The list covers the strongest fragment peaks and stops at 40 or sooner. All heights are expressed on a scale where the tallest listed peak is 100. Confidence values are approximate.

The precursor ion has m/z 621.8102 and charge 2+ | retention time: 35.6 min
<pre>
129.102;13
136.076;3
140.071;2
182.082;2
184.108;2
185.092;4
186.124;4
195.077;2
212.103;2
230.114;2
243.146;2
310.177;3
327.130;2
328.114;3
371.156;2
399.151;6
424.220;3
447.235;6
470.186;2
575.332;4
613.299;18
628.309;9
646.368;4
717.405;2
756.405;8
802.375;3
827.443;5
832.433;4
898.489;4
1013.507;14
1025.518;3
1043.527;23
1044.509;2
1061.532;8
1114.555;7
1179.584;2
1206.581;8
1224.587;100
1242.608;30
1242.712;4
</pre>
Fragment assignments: y1 +Y at 182.082, y2 +K at 310.177, y4 +GG at 424.220, y6 +GF at 628.309, y7 +K at 756.405, y8 +A at 827.443, y10 +DA at 1013.507, y11 +T at 1114.555, b2 +QT at 230.114, b11 at 1061.532, b2-H2O at 212.103, b3-H2O at 327.130, b3-NH3 at 328.114, b4-NH3 at 399.151, b5-NH3 at 470.186, b8-NH3 at 802.375, b11-H2O at 1043.527, b11-NH3 at 1044.509, precursor-NH3(2+) at 613.299, precursor at 1242.608, int. GGK at 243.146, Y immonium at 136.076
Top candidate: QTDAAKGFGGKY [99%]
PTMs: none | Theoretical neutral mass: 1241.6041 Da | Intensity explained: 48% | Backbone bonds with an ion: 8 of 11 | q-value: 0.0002 | Protein: Hematopoietic lineage cell-specific protein (HCLS1, P14317) | Protein positions: 113-124 | Organism: Homo sapiens | Observed mass: 1241.606 Da | Order not shown by the fragments: D3-A4, G7-F8

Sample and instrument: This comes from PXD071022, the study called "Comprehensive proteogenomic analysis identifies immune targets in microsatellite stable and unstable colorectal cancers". Organism of origin: Homo sapiens. Experimental condition: material: primary tumor tissue (large intestine); clinical group: colorectal adenocarcinoma; extract: HLA class I peptides (W6/32 immunoprecipitation). These are peptides measured without any protease digest. For these measurements the instrument was Orbitrap Ascend.